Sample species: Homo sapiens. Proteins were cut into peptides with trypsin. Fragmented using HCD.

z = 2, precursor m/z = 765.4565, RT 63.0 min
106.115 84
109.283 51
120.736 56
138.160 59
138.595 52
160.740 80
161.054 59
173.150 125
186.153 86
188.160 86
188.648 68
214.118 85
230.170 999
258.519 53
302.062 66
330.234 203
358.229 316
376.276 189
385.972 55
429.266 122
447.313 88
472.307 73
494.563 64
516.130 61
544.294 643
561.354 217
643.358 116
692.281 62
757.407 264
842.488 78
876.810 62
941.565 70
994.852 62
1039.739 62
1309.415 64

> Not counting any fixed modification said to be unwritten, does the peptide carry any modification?
Yes, this peptide has a TMT 6/10/11-plex tag on the N-terminus and a TMT 6/10/11-plex tag on K10.

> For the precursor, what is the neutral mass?
M = (m/z − 1.00728) × 2 = 1528.898 Da.

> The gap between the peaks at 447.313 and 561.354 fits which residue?
gap=114.041; residue=asparagine (N); residue mass=114.043

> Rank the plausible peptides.
1. [TMT6plex]-QADVNLVNAK[TMT6plex] - 99%

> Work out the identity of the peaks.
214.118 VN internal, 230.170 tag ion, 330.234 a1, 358.229 b1, 376.276 y1, 429.266 b2, 447.313 y2, 544.294 b3, 561.354 y3, 643.358 b4, 757.407 b5

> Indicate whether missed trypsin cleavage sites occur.
There are none.